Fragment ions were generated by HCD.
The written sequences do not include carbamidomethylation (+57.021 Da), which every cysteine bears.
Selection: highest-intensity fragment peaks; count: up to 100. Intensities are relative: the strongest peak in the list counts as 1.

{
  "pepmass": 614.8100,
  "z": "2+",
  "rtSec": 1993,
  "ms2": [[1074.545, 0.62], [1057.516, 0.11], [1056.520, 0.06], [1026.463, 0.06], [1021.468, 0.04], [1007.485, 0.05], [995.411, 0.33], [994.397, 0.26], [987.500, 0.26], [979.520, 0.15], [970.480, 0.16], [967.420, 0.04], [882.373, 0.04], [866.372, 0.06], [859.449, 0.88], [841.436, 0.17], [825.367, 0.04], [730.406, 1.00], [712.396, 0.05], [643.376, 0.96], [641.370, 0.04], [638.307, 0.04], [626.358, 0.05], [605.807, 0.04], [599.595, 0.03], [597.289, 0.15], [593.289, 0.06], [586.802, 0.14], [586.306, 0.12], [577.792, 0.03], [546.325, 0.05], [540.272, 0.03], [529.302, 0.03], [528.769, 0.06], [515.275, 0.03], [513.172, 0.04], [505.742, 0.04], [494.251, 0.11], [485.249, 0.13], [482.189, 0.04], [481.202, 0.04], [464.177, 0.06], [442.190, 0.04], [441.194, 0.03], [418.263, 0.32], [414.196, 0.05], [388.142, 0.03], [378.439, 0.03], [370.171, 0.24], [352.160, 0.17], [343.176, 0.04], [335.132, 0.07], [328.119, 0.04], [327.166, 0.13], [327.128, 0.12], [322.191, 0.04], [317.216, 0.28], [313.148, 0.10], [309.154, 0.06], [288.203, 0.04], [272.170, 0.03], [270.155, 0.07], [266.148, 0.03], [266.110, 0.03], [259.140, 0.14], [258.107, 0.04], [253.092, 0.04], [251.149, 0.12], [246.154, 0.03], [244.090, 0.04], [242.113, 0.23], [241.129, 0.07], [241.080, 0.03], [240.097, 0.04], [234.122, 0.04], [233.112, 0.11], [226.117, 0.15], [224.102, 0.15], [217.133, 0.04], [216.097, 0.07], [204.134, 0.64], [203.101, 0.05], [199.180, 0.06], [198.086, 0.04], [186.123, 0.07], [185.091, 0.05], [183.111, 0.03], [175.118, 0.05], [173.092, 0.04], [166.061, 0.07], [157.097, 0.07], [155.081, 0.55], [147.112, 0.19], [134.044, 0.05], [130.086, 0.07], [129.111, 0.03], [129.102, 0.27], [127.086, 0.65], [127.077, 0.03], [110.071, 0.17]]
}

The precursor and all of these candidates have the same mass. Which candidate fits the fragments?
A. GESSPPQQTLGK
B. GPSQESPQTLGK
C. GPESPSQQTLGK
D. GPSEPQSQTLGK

Option B, GPSQESPQTLGK. b and y ions matched to peaks: 6 for A, 16 for B, 8 for C and 11 for D.

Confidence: high
Peak labels: y(7) 730.406, y(6) 643.376, y(8) 859.449, a(2) 127.086, y(2) 204.134, y(10) 1074.545, b(2) 155.081, y(4) 418.263, y(3) 317.216, y(1)-H2O 129.102, y(9) 987.500, b(4) 370.171, b(3) 242.113, y(1) 147.112, b(4)-H2O 352.160, y(8)-H2O 841.436, y(9)-NH3 970.480, b(3)-H2O 224.102, int. PQ 226.117, y(11) 2+ M+1 586.802, y(9)-H2O 2+ 485.249, int. PQT 327.166, y(11) 2+ 586.306, y(9) 2+ 494.251, y(10)-NH3 1057.516, int. PSQ 313.148, int. PS-CO 157.097, int. SQ 216.097, y(1)-NH3 130.086, y(2)-H2O 186.123, y(10)-H2O 2+ 528.769, int. PQT-H2O 309.154, y(10)-H2O 1056.520, y(7)-H2O 712.396, int. PS 185.091, int. SPQT 414.196, b(10)-H2O 1007.485, y(5) 546.325, int. QE-H2O 240.097, y(6) 2+ 322.191, int. PSQE 442.190, b(5)-H2O 481.202, int. SQ-H2O 198.086, prec-H2O 2+ 605.807, int. QE 258.107, b(5)-NH3 482.189, y(5)-NH3 529.302, y(11)-NH3 2+ 577.792